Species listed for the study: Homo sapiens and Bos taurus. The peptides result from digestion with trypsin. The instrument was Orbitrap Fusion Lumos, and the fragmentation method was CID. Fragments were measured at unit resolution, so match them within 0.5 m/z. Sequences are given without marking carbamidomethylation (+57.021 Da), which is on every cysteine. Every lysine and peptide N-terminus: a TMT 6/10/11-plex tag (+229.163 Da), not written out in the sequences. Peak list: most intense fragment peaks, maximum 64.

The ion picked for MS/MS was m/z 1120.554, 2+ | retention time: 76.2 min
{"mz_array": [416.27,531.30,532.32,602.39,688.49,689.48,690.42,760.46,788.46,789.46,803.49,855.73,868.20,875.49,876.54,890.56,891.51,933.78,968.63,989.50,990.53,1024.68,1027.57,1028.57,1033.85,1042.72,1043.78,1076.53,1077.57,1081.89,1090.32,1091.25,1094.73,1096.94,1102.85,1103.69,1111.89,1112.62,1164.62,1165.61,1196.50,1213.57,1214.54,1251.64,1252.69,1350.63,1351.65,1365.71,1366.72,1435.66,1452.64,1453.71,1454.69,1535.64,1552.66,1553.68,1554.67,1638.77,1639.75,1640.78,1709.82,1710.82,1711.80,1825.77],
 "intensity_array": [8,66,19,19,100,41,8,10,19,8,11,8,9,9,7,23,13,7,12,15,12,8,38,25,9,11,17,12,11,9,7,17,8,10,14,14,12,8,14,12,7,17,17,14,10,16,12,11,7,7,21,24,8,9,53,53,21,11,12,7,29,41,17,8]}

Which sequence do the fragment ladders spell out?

For precursor m/z 1120.554 and charge 2+: neutral mass 2239.093 Da.

Starting from water plus a proton (19.018), the y series reads from the C-terminus:
y 688.49: +669.47 = an open gap
y 803.49: +115.00 = D
y 890.56: +87.07 = S
y 1027.57: +137.01 = H
y 1164.62: +137.05 = H
y 1251.64: +87.02 = S
y 1365.71: +114.07 = N
y 1452.64: +86.93 = S
y 1638.77: +186.13 = W
y 1709.82: +71.05 = A
MH+ exceeds the last y ion by 530.28, corresponding to a mass that would fit D + W, after taking off the terminal +229.16

b ladder (N-terminus first), start = proton (1.007):
b1 416.27: +415.26 = W with the terminal +229.16
b2 531.30: +115.03 = D
b3 602.39: +71.09 = A
b4 788.46: +186.07 = W
b5 875.49: +87.03 = S
b6 989.50: +114.01 = N
b7 1076.53: +87.03 = S
b8 1213.57: +137.04 = H
b9 1350.63: +137.06 = H
b11 1552.66: +202.03 = a mass that would fit A + M, or D + S, or T + T
b12 1639.75: +87.09 = S
Last b ion to whole peptide (MH+, less water): 582.34 = an open gap

Combined: WDAWSNSHHSDS(582.34 Da). These steps give only the mass of each gap.

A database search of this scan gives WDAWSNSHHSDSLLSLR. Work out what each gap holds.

Gap 582.34 -> LLSLR (582.385)
Total: 2239.097 Da calculated, 2239.093 Da from the precursor.

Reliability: very high
Interpreted peaks: b1+ at 416.27 | b2+ at 531.30 | b2+ isotope at 532.32 | b3+ at 602.39 | y6+ at 688.49 | y6+ isotope at 689.48 | a4+ at 760.46 | b4+ at 788.46 | b4+ isotope at 789.46 | y7+ at 803.49 | y15++ at 855.73 | b5+ at 875.49 | y8+ at 890.56 | y8+ isotope at 891.51 | b6+ at 989.50 | b16-H2O++ at 1024.68 | y9+ at 1027.57 | y9+ isotope at 1028.57 | b7+ at 1076.53 | prec-H2O++ at 1111.89 | y10+ at 1164.62 | y10+ isotope at 1165.61 | b8-NH3+ at 1196.50 | b8+ at 1213.57 | y11+ at 1251.64 | y11+ isotope at 1252.69 | b9+ at 1350.63 | b9+ isotope at 1351.65 | y12+ at 1365.71 | y12+ isotope at 1366.72 | y13-NH3+ at 1435.66 | y13+ at 1452.64 | y13+ isotope at 1453.71 | b11-NH3+ at 1535.64 | b11+ at 1552.66 | b11+ isotope at 1553.68 | y14+ at 1638.77 | b12+ at 1639.75 | b12+ isotope at 1640.78 | y15+ at 1709.82